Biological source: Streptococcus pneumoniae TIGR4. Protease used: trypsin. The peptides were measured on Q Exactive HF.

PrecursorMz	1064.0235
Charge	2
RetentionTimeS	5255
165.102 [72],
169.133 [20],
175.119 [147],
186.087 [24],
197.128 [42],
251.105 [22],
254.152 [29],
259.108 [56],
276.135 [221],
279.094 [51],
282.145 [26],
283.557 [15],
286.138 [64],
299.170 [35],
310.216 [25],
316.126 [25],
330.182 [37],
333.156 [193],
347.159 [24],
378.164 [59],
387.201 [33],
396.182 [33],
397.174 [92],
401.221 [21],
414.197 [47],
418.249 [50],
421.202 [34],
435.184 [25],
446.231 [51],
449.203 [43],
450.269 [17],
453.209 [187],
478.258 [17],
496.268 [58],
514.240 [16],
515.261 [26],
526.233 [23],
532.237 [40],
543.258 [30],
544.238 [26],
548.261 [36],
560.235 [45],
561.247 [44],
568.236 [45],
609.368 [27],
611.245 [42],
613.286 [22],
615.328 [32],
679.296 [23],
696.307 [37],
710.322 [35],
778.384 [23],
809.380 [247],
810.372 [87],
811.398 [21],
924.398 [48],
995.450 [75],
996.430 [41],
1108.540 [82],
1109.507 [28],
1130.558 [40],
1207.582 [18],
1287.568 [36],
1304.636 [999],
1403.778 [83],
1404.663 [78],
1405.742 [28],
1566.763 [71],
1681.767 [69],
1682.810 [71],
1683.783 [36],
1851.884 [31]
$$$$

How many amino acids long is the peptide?
18 residues.

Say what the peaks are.
175.12 y1 +R, 453.21 y3 +YD, 568.24 y4 +D, 696.31 y5 +Q, 809.38 y6 +I, 924.40 y7 +D, 995.45 y8 +A, 1108.54 y9 +I, 1207.58 y10 +V, 1304.64 y11 +P, 1566.76 y13 +YV, 1851.88 y16 +GID, 276.14 b2 +FQ, 333.16 b3 +G, 446.23 b4 +I, 259.11 b2-NH3, 316.13 b3-NH3, 543.26 b5-H2O, 544.24 b5-NH3, 169.13 internal VP-CO, 186.09 internal QG, 197.13 internal VP, 286.14 internal GID, 299.17 internal QGI, 378.16 internal DYV, 414.20 internal QGID, 449.20 internal GIDY

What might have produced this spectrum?
FQGIDYVPVIADIQDYDR, 99%

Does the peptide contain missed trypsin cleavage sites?
Missed cleavages: none.

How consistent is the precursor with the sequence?
From the calculated m/z, 1064.0233, an error of +0.2 ppm follows.